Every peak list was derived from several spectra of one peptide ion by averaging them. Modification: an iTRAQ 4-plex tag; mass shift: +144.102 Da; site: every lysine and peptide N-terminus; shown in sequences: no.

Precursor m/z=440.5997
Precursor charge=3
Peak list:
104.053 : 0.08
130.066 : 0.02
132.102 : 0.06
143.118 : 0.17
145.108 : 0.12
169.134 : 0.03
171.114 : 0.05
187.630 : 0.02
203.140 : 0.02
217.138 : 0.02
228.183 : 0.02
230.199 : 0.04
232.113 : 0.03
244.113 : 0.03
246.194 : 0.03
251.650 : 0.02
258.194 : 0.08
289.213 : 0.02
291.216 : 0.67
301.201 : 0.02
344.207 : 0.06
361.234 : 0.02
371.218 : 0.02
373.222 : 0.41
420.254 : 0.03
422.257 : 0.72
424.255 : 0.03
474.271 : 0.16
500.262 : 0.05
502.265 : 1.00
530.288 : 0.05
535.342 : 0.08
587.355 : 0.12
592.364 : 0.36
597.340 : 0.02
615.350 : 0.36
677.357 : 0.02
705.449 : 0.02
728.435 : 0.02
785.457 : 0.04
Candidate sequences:
  LDEIIGLMK 0.99
Elemental formula: C54[13C]6H106N12[15N]2O16S | Theoretical neutral mass: 1318.7774 Da | Intensity explained: 85%
Peak labels: 104.053 Imm-M, 143.118 int IG-CO, 145.108 intact tag, 171.114 int IG, 230.199 a1, 258.194 b1, 291.216 y1, 373.222 b2, 422.257 y2, 502.265 b3, 535.342 y3, 587.355 a4, 592.364 y4, 597.340 b4-H2O, 615.350 b4, 705.449 y5, 728.435 b5, 785.457 b6

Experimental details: Sample from Plasmodium falciparum. For these spectra the fragmentation method was HCD.